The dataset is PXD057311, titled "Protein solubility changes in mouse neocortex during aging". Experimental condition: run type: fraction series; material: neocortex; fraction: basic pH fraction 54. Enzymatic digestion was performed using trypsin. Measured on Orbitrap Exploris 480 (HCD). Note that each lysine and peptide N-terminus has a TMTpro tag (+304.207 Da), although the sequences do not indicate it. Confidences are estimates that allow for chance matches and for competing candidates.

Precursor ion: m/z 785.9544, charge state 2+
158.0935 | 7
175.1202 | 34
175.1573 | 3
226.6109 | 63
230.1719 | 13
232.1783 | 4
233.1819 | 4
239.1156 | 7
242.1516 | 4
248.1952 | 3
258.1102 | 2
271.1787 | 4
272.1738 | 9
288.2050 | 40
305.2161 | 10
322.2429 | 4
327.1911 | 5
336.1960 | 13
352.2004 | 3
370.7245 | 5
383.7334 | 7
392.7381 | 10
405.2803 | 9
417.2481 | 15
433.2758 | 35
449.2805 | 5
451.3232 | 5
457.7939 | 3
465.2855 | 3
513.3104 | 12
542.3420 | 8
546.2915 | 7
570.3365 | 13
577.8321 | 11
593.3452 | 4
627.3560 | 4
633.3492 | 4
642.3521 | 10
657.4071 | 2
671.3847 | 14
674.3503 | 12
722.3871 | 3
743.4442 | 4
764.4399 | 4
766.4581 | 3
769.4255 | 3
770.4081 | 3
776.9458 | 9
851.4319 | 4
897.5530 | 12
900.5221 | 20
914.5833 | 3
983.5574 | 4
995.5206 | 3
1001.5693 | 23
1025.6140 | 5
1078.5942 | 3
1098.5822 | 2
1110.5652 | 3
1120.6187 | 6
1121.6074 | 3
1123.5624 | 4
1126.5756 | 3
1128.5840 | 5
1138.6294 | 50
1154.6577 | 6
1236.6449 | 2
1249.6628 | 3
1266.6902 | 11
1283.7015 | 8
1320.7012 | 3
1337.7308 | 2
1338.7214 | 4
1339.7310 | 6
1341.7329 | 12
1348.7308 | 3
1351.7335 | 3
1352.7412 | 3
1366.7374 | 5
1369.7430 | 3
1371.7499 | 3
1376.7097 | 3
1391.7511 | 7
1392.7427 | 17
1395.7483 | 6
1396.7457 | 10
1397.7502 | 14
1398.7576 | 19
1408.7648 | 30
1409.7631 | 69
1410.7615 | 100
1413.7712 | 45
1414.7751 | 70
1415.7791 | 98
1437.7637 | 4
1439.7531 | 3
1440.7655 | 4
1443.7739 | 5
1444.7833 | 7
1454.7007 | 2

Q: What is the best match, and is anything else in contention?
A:
- QHTLLQEELR (99%)

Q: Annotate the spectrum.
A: 175.1202 is y_1; 288.2050 is y_2; 417.2481 is y_3; 546.2915 is y_4; 674.3503 is y_5; 900.5221 is y_7; 1001.5693 is y_8; 1138.6294 is y_9; 433.2758 is b_1; 570.3365 is b_2; 671.3847 is b_3; 897.5530 is b_5; 449.2805 is b_5 2+; 1025.6140 is b_6; 513.3104 is b_6 2+; 1154.6577 is b_7; 577.8321 is b_7 2+; 1283.7015 is b_8; 642.3521 is b_8 2+; 158.0935 is y_1-NH3; 271.1787 is y_2-NH3; 769.4255 is y_6-H2O; 770.4081 is y_6-NH3; 983.5574 is y_8-H2O; 1120.6187 is y_9-H2O; 1121.6074 is y_9-NH3; 766.4581 is b_4-H2O; 633.3492 is b_8-H2O 2+; 405.2803 is a_1; 542.3420 is a_2; 776.9458 is prec-H2O 2+; 352.2004 is internal-HTL; 465.2855 is internal-HTLL; 305.2161 is intact tag

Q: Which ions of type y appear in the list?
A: y1, y2, y3, y4, y5, y7, y8 and y9.

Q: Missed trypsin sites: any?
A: Zero missed sites.

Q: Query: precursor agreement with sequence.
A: With a calculated m/z of 785.9472, the error comes to +9.1 ppm.

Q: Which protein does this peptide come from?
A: Rho guanine nucleotide exchange factor 2 (Arhgef2, Q60875), residues 809 to 818.